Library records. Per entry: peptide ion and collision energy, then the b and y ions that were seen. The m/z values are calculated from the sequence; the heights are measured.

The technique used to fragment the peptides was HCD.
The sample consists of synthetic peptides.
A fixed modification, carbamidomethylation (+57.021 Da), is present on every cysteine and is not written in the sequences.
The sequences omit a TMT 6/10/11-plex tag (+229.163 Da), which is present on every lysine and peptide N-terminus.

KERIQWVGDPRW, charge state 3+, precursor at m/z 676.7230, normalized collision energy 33
• 785.959 → 1000 <b9++>
• 458.251 → 780 <y3+>
• 557.361 → 20 <b5++>
• 699.935 → 20 <b7++>
• 728.445 → 20 <b8++>
• 205.097 → 10 <y1+>
• 436.790 → 10 <b3++>
• 650.401 → 10 <b6++>

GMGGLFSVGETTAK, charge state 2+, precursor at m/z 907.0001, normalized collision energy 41
• 532.275 → 1000 <b4+>
• 376.276 → 950 <y1+>
• 645.359 → 850 <b5+>
• 287.192 → 660 <b1+>
• 792.428 → 570 <b6+>
• 879.460 → 550 <b7+>
• 447.313 → 500 <y2+>
• 418.232 → 430 <b2+>
• 835.472 → 390 <y6+>
• 475.254 → 340 <b3+>
• 649.408 → 310 <y4+>
• 548.361 → 300 <y3+>
• 978.528 → 140 <b8+>
• 1021.573 → 130 <y8+>
• 1164.592 → 120 <b10+>
• 934.541 → 110 <y7+>
• 1035.549 → 110 <b9+>
• 778.451 → 80 <y5+>
• 1168.641 → 60 <y9+>
• 1265.640 → 50 <b11+>
• 1338.747 → 30 <y11+>
• 1366.687 → 20 <b12+>
• 1437.724 → 20 <b13+>
• 1281.725 → 10 <y10+>
• 1395.768 → 10 <y12+>

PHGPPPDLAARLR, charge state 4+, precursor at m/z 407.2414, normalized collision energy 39
• 456.275 → 1000 <y8++>
• 232.645 → 870 <b2++>
• 350.235 → 840 <y6++>
• 504.801 → 720 <y9++>
• 521.303 → 660 <b3+>
• 261.155 → 400 <b3++>
• 464.282 → 280 <b2+>
• 175.119 → 240 <y1+>
• 309.682 → 170 <b4++>
• 407.748 → 150 <y7++>
• 699.462 → 80 <y6+>
• 911.542 → 80 <y8+>
• 327.223 → 70 <b1+>
• 288.203 → 60 <y2+>
• 336.870 → 60 <y9+++>
• 553.327 → 50 <y10++>
• 586.378 → 50 <y5+>
• 293.693 → 40 <y5++>
• 515.341 → 40 <y4+>
• 581.838 → 40 <y11++>
• 814.489 → 40 <y7+>
• 1008.595 → 30 <y9+>
• 304.519 → 20 <y8+++>
• 369.221 → 20 <y10+++>
• 258.174 → 10 <y4++>
• 444.304 → 10 <y3+>

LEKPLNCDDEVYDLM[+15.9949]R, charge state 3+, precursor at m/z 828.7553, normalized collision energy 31
• 1025.514 → 1000 <b13++>
• 714.900 → 500 <b8++>
• 772.413 → 500 <b9++>
• 435.238 → 400 <y3+>
• 836.934 → 400 <b10++>
• 415.281 → 300 <b3++>
• 886.469 → 300 <b11++>
• 175.119 → 200 <y1+>
• 520.349 → 200 <b5++>
• 577.371 → 200 <b6++>
• 1155.573 → 200 <b15++>
• 343.254 → 100 <b1+>
• 472.297 → 100 <b2+>
• 941.440 → 100 <y7+>
• 968.000 → 100 <b12++>
• 1082.056 → 100 <b14++>

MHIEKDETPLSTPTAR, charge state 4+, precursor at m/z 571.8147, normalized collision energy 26
• 721.889 → 1000 <b8++>
• 632.336 → 802 <y6+>
• 481.595 → 760 <b8+++>
• 444.257 → 667 <y4+>
• 421.740 → 531 <y8++>
• 842.473 → 396 <y8+>
• 551.641 → 375 <b10+++>
• 513.946 → 312 <b9+++>
• 447.913 → 292 <b7+++>
• 671.365 → 260 <b7++>
• 404.899 → 229 <b6+++>
• 545.304 → 208 <y5+>
• 222.632 → 198 <y4++>
• 745.420 → 167 <y7+>
• 826.958 → 146 <b10++>
• 498.270 → 135 <b2+>
• 472.264 → 125 <y9++>
• 580.652 → 104 <b11+++>
• 606.844 → 73 <b6++>
• 273.156 → 52 <y5++>
• 370.702 → 52 <b4++>
• 614.334 → 52 <b12+++>
• 870.474 → 52 <b11++>
• 366.556 → 42 <b5+++>
• 549.331 → 42 <b5++>
• 772.928 → 42 <y12++>
• 837.449 → 42 <y13++>
• 175.119 → 31 <y1+>
• 306.180 → 31 <b3++>
• 347.204 → 31 <y3+>
• 920.998 → 31 <b12++>
• 249.638 → 21 <b2++>
• 361.211 → 21 <b1+>
• 943.521 → 21 <y9+>
• 1072.563 → 21 <y10+>
• 611.354 → 10 <b3+>

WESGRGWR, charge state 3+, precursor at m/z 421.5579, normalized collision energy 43
• 175.119 → 1000 <y1+>
• 418.220 → 650 <y3+>
• 416.250 → 560 <b1+>
• 359.691 → 390 <y6++>
• 545.292 → 370 <b2+>
• 361.198 → 170 <y2+>
• 424.212 → 130 <y7++>
• 423.227 → 110 <b5++>
• 632.324 → 80 <b3+>
• 316.175 → 70 <y5++>
• 689.346 → 50 <b4+>
• 451.738 → 40 <b6++>
• 287.664 → 30 <y4++>
• 847.417 → 30 <y7+>
• 718.374 → 20 <y6+>
• 209.614 → 10 <y3++>

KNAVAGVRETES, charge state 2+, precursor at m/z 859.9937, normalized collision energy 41
• 500.321 → 1000 <b6++>
• 701.471 → 360 <b2+>
• 772.508 → 350 <b3+>
• 587.428 → 330 <b1+>
• 549.855 → 280 <b7++>
• 999.635 → 270 <b6+>
• 871.577 → 240 <b4+>
• 942.614 → 230 <b5+>
• 1132.559 → 200 <y11+>
• 627.906 → 160 <b8++>
• 1018.516 → 150 <y10+>
• 1098.703 → 130 <b7+>
• 777.374 → 120 <y7+>
• 807.472 → 120 <b11++>
• 848.411 → 100 <y8+>
• 947.479 → 80 <y9+>
• 621.284 → 70 <y5+>
• 692.427 → 70 <b9++>

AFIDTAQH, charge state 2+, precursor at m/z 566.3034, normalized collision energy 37
• 676.387 → 1000 <b4+>
• 156.077 → 860 <y1+>
• 777.434 → 560 <b5+>
• 848.472 → 390 <b6+>
• 448.276 → 330 <b2+>
• 561.360 → 270 <b3+>
• 976.530 → 200 <b7+>
• 301.207 → 180 <b1+>
• 284.135 → 40 <y2+>
• 456.220 → 30 <y4+>
• 355.172 → 20 <y3+>